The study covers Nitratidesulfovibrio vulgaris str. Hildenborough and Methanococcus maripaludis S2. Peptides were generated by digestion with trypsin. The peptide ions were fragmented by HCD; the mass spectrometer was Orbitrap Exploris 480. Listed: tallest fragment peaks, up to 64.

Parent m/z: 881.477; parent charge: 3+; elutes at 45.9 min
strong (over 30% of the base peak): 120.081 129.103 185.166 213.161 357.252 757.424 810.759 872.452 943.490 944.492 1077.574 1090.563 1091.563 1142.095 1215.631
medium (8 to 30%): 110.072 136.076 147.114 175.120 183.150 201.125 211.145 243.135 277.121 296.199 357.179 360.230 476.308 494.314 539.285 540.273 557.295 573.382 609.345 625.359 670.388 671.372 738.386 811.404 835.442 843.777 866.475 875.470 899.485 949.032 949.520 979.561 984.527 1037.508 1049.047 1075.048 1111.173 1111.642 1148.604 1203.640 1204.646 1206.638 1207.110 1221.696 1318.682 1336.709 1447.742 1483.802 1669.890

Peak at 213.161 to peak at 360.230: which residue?
The gap is 147.069, which matches phenylalanine (F), residue mass 147.068.

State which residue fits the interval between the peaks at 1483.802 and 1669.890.
The match is tryptophan (W): gap 186.088, residue mass 186.079.

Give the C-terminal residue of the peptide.
Lysine, i.e. K.

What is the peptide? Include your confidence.
IVFEGEAVKWFDELLKEDHPLK 99%

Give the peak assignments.
147.114 -> y1 | 357.252 -> y3 | 494.314 -> y4 | 609.345 -> y5 | 738.386 -> y6 | 866.475 -> y7 | 979.561 -> y8 | 1221.696 -> y10 | 1336.709 -> y11 | 1483.802 -> y12 | 1669.890 -> y13 | 835.442 -> y13 2+ | 899.485 -> y14 2+ | 949.032 -> y15 2+ | 984.527 -> y16 2+ | 1049.047 -> y17 2+ | 1077.574 -> y18 2+ | 1142.095 -> y19 2+ | 1215.631 -> y20 2+ | 810.759 -> y20 3+ | 843.777 -> y21 3+ | 213.161 -> b2 | 360.230 -> b3 | 1075.048 -> b18 2+ | 129.103 -> y1-H2O | 1204.646 -> y10-NH3 | 1318.682 -> y11-H2O | 1206.638 -> y20-H2O 2+ | 1207.110 -> y20-NH3 2+ | 944.492 -> b16-NH3 2+ | 185.166 -> a2 | 875.470 -> p-H2O 3+ | 183.150 -> internal PL-CO | 211.145 -> internal PL | 243.135 -> internal EL | 277.121 -> internal FE | 357.179 -> internal GEAV | 110.072 -> immonium H | 120.081 -> immonium F
Likely also present: LSLENLFADPETALAR [z=2] - 175.120 -> y1 | 201.125 -> b2 | 557.295 -> b5 | 757.424 -> y7 | 872.452 -> y8 | 943.490 -> y9 | 1090.563 -> y10 | 1203.640 -> y11